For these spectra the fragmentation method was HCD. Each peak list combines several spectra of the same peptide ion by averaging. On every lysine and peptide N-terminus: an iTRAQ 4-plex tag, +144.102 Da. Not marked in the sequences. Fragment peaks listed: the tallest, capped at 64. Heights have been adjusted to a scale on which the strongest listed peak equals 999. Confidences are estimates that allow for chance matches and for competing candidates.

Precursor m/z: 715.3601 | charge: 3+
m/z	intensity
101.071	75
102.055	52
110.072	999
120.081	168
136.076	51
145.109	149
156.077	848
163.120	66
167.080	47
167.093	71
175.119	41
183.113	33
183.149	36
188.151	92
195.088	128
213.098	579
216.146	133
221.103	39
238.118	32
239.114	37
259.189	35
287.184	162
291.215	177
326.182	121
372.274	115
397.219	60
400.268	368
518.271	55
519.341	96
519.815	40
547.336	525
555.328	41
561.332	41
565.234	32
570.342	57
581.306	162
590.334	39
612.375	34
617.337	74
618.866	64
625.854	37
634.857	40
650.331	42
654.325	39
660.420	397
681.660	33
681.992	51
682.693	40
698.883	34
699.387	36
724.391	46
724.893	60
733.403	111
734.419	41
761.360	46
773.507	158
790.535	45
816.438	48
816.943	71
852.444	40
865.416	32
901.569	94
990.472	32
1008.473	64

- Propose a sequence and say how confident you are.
  AALFLLQHTEQS(+79.97)PSALGH [0.98]

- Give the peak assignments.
  156.077 [y1], 213.098 [y2], 326.182 [y3], 397.219 [y4], 581.306 [y6], 216.146 [b1], 287.184 [b2], 400.268 [b3], 547.336 [b4], 660.420 [b5], 773.507 [b6], 901.569 [b7], 519.815 [b8++], 570.342 [b9++], 634.857 [b10++], 698.883 [b11++], 195.088 [y2-H2O], 650.331 [y7-H3PO4], 1008.473 [y10-H3PO4], 561.332 [b9-H2O++], 625.854 [b10-H2O++], 733.403 [b12-H3PO4++], 188.151 [a1], 259.189 [a2], 372.274 [a3], 519.341 [a4], 221.103 [internal-HT-H2O], 239.114 [internal-HT], 101.071 [immonium Q], 102.055 [immonium E], 110.072 [immonium H], 120.081 [immonium F], 145.109 [cleaved tag], 699.387 [b11++ isotope]